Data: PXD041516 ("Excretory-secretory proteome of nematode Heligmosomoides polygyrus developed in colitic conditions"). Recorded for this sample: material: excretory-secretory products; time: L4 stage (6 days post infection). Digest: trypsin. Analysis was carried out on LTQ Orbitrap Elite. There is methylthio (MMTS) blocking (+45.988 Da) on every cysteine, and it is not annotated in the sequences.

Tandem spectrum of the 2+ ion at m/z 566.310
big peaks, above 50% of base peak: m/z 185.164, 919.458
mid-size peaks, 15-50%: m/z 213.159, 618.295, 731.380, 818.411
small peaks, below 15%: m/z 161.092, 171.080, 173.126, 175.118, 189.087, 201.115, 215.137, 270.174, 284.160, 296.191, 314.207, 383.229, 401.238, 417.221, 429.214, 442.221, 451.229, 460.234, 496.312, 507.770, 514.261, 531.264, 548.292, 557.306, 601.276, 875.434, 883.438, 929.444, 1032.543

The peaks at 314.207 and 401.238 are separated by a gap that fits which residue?
Taking the difference yields 87.031, in agreement with serine (S), residue mass 87.032.

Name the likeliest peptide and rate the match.
VITSISNNQR
Certainty: very high
Next best: none in contention

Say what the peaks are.
- 175.118: y1
- 417.221: y3
- 531.264: y4
- 618.295: y5
- 731.380: y6
- 818.411: y7
- 919.458: y8
- 460.234: y8++
- 1032.543: y9
- 213.159: b2
- 314.207: b3
- 401.238: b4
- 451.229: y8-H2O++
- 507.770: y9-H2O++
- 383.229: b4-H2O
- 496.312: b5-H2O
- 185.164: a2
- 557.306: precursor-H2O++
- 161.092: int(TS-CO)
- 189.087: int(TS)
- 215.137: int(IT)

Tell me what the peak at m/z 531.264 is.
The m/z 531.264 peak is y4, meaning the last 4 residues (NNQR), charge 1+.

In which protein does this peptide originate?
Annexin (HPBE_LOCUS2782, A0A183F9D9), residues 38 to 47.

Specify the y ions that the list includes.
y1, y3, y4, y5, y6, y7, y8 and y9.